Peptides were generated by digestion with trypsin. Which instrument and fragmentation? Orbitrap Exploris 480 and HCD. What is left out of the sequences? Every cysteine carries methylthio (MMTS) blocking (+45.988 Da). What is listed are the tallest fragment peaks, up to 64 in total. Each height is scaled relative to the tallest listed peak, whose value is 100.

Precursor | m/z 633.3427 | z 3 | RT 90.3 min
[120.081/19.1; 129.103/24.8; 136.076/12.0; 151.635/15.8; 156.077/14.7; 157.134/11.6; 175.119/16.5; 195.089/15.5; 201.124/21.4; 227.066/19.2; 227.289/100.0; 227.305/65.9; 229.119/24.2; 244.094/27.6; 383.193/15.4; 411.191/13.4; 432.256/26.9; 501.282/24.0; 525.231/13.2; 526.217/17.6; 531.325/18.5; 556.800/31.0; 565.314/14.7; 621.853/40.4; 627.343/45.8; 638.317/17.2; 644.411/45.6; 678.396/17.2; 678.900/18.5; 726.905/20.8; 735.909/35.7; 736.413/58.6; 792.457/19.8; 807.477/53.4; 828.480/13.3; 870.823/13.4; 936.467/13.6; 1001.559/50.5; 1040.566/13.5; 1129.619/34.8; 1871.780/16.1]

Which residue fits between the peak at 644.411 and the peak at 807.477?
The residue matching the gap of 163.066 is tyrosine (Y), residue mass 163.063.

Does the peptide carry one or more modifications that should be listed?
No, there is none to report.

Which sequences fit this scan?
QDAIDLLQGHYIVAVSR (confident, 99%)

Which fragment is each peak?
  136.08 Y immonium
  175.12 y1
  195.09 int. GH
  201.12 int. ID-CO
  227.07 b2-NH3
  229.12 int. ID
  244.09 b2
  411.19 b4-NH3
  432.26 y4
  501.28 y9(2+)
  525.23 b5-H2O
  526.22 b5-NH3
  531.33 y5
  556.80 y10-NH3(2+)
  565.31 y10(2+)
  621.85 y11(2+)
  627.34 precursor-H2O(3+)
  638.32 b6-H2O
  644.41 y6
  678.40 y12(2+)
  678.90 y12(2+) iso1
  726.91 y13-H2O(2+)
  735.91 y13(2+)
  736.41 y13(2+) iso1
  792.46 y14(2+)
  807.48 y7
  1001.56 y9
  1129.62 y10

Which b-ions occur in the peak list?
b2.

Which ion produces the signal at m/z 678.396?
m/z 678.396 is due to y12(2+), that is, the last 12 residues (LLQGHYIVAVSR), charge 2+.

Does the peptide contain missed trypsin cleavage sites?
No, none.

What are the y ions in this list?
y1, y4, y5, y6, y7, y9, y10, y11, y12, y13 and y14.